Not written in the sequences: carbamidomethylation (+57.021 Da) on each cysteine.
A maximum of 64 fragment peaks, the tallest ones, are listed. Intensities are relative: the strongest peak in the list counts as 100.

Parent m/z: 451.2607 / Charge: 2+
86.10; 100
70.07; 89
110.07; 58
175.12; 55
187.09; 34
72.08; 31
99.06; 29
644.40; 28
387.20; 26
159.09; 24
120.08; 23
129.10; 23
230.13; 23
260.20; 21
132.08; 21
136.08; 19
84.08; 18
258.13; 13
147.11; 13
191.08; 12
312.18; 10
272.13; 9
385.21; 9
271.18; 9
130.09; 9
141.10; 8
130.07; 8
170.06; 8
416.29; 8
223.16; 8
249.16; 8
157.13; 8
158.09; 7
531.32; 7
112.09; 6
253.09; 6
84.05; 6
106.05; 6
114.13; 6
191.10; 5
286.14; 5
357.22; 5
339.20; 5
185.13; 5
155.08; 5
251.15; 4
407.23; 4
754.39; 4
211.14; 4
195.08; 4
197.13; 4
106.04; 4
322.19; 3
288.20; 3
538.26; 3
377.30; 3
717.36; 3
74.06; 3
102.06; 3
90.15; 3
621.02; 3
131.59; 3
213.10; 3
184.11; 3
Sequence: AWLDGVLK (high)
Mods: none
Elemental formula: C43H68N10O11
Monoisotopic mass: 900.5069 Da
Matched intensity: 39%
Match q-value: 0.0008
Source protein: Glucanase (cenA1, A0ABY3Z663)
Precursor neutral mass: 900.507 Da
Order not shown by the fragments: A1-W2, G5-V6
Marked peaks:
72.08,imm(V)
84.08,imm(K-NH3)
86.10,imm(L/I)
129.10,y1-H2O
130.09,y1-NH3
147.11,y1
159.09,imm(W)
230.13,a2
258.13,b2
260.20,y2
272.13,internal-DGV
286.14,internal-LDG
385.21,internal-LDGV
407.23,y7-NH3 2+
416.29,y4
531.32,y5
644.40,y6

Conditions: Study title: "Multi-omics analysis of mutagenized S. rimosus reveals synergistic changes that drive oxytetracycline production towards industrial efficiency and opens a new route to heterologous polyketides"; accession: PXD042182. The sample was prepared from Streptomyces rimosus subsp. rimosus. Experimental condition: material: cells. Peptides were produced with trypsin as the protease. The measurements were made on Q Exactive HF. Charge deconvolution was applied to those fragments whose charge was readable.